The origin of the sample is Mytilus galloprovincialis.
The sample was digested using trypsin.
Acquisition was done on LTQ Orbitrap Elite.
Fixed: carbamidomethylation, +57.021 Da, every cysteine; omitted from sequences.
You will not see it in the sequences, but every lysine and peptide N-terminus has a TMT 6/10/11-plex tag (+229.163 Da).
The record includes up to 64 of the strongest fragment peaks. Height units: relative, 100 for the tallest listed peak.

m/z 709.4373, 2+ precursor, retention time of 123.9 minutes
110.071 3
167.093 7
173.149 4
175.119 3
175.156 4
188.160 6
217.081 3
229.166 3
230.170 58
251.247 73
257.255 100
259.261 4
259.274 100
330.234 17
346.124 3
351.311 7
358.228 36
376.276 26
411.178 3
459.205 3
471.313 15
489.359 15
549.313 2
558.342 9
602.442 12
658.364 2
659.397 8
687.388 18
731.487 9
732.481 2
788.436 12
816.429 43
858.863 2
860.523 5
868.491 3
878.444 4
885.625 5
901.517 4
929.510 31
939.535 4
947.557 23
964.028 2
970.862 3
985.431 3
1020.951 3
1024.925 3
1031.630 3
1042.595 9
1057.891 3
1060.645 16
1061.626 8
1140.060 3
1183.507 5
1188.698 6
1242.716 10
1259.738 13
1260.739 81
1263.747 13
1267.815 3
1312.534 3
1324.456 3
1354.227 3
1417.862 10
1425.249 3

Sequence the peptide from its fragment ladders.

At charge 2+, a precursor m/z of 709.4373 gives a neutral mass of 1416.860 Da.

y series | from C-terminus | start H2O + H+ (19.018):
y1 376.276: +357.258 = K(+229.16)
y2 489.359: +113.083 = L/I
y3 602.442: +113.083 = L/I
y4 731.487: +129.045 = E
y5 860.523: +129.036 = E
y6 947.557: +87.034 = S
y7 1060.645: +113.088 = L/I
Between the last y ion and the whole peptide (MH+): 357.22 = Q with the terminal +229.16

b-ion ladder, read starting at the N-terminus, from a single proton (1.007):
b1 358.228: +357.221 = Q with the terminal +229.16
b2 471.313: +113.085 = L/I
b3 558.342: +87.029 = S
b4 687.388: +129.046 = E
b5 816.429: +129.041 = E
b6 929.510: +113.081 = L/I
b7 1042.595: +113.085 = L/I
From the final b ion to the full peptide (MH+, water subtracted): 357.26 = K(+229.16)

The sequence assigned to this spectrum is QLSEELLK, and its computed mass is 1416.859 Da. Telling L from I takes more than these masses.

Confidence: confident
Explained peaks: 376.276 -> y1; 489.359 -> y2; 602.442 -> y3; 731.487 -> y4; 860.523 -> y5; 947.557 -> y6; 1060.645 -> y7; 358.228 -> b1; 471.313 -> b2; 558.342 -> b3; 687.388 -> b4; 816.429 -> b5; 929.510 -> b6; 1042.595 -> b7; 330.234 -> a1; 788.436 -> a5; 901.517 -> a6; 1417.862 -> precursor; 346.124 -> internal-SEE; 459.205 -> internal-LSEE; 230.170 -> cleaved tag